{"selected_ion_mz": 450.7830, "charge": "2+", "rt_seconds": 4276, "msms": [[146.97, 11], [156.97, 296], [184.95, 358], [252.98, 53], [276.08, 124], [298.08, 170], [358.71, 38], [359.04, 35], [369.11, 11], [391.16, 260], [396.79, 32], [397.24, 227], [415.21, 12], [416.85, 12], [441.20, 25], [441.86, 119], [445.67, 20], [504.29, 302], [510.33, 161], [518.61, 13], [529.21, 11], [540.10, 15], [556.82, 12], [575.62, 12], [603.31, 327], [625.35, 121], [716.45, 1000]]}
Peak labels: 276.08: y2 +EK; 391.16: y3 +D; 504.29: y4 +L; 252.98: y4²⁺; 603.31: y5 +V; 716.45: y6 +L; 358.71: y6²⁺; 184.95: b2 +AI; 298.08: b3 +L; 397.24: b4 +V; 510.33: b5 +L; 625.35: b6 +D; 156.97: a2; 441.86: parent-H2O²⁺
Best candidate: AILVLDEK, probability 0.99
Modifications: none
Formula: C41H73N9O13
Monoisotopic mass: 899.5328 Da
Error: +20.7 ppm
Explained intensity: 94%
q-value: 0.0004
From protein: CBS domain containing protein (dsmv_0334, S7UXH8)
Organism: Desulfococcus multivorans
Order taken from the database: A1-I2, E7-K8

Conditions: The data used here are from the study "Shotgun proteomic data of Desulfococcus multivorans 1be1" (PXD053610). This sample is of Desulfococcus multivorans DSM 2059 origin. Recorded for this sample: strain: 1be1 (DSM 2059); material: cells; extract: whole-cell lysate, tryptic digest (soluble proteins, shotgun). Peptides were produced with trypsin as the protease. The mass spectrometer used for acquisition was Bruker Daltonics amaZon series. Fragment m/z values are accurate only to about 0.5.